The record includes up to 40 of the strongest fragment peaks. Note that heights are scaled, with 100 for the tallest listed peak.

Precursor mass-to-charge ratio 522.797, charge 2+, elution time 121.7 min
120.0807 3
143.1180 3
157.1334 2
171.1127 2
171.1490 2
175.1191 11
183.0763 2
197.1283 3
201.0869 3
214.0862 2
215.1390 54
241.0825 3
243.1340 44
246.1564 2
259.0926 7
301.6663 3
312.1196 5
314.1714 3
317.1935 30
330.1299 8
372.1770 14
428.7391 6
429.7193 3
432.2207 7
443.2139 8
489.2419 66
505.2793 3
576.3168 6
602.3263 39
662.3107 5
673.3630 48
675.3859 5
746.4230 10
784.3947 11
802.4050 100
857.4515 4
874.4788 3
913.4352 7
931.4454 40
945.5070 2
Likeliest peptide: VAQAVAC[+57.0215]VVK, strong
Modifications: carbamidomethylation on C7
Explained intensity: 6%
Cleavages seen: 5 of 9
Protein match: Uncharacterized protein Rv0479c (Rv0479c, P9WKV7)
Organism: Mycobacterium tuberculosis
Neutral mass: 1043.579 Da
Labelled peaks: 505.2793 -> y4, 576.3168 -> y5, 675.3859 -> y6, 746.4230 -> y7, 874.4788 -> y8, 171.1127 -> b2, 857.4515 -> y8-NH3, 143.1180 -> a2
Probable co-eluting peptide: IEEALGDAAR (2+, m/z 522.77): 175.1191 -> y1, 243.1340 -> b2, 246.1564 -> y2, 317.1935 -> y3, 372.1770 -> b3, 432.2207 -> y4, 443.2139 -> b4, 489.2419 -> y5, 602.3263 -> y6, 673.3630 -> y7, 802.4050 -> y8, 931.4454 -> y9

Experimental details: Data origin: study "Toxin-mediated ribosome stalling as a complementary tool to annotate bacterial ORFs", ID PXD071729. The sample was obtained from Mycobacterium tuberculosis H37Rv. For digestion, trypsin was used. Acquired on Orbitrap Eclipse.